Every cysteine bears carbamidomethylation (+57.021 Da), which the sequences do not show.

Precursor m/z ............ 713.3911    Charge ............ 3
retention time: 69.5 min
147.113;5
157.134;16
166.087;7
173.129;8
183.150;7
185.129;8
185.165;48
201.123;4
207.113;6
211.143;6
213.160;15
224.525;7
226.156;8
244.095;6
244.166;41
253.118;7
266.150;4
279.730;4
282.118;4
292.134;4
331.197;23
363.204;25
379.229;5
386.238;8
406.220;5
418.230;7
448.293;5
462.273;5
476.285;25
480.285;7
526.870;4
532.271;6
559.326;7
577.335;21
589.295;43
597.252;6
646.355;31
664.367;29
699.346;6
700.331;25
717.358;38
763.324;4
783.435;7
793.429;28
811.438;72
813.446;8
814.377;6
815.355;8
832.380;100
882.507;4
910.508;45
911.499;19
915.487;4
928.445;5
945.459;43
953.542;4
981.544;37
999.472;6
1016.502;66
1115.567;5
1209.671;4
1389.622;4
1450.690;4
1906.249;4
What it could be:
1. LVPPPALTSFVALDQGNSSPK - 0.99
Modified residues: none
Mass error: +4.5 ppm
Matched intensity: 60%
Backbone bonds with an ion: 12 of 20
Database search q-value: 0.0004
Species: Sordaria macrospora
Residues whose order the peaks leave open: L1-V2, P3-F10
Labelled peaks: y(1) at 147.113, internal-AL-CO at 157.134, internal-AL at 185.129, a(2) at 185.165, b(2) at 213.160, y(2)-H2O at 226.156, internal-DQ at 244.095, y(2) at 244.166, internal-PPA at 266.150, y(3) at 331.197, internal-PPPA at 363.204, y(4) at 418.230, internal-PPPAL at 476.285, internal-PPALT at 480.285, y(5) at 532.271, internal-PPPALT at 577.335, y(6) at 589.295, y(7)-H2O at 699.346, y(7)-NH3 at 700.331, y(7) at 717.358, y(8)-H2O at 814.377, y(8)-NH3 at 815.355, y(8) at 832.380, y(9)-NH3 at 928.445, y(9) at 945.459, y(10)-NH3 at 999.472, y(10) at 1016.502, y(11) at 1115.567

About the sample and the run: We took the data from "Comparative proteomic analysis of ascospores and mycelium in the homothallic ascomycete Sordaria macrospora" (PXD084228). Species of origin: Sordaria macrospora. Proteins were digested with trypsin. MS instrument: Q Exactive HF | fragmentation: HCD.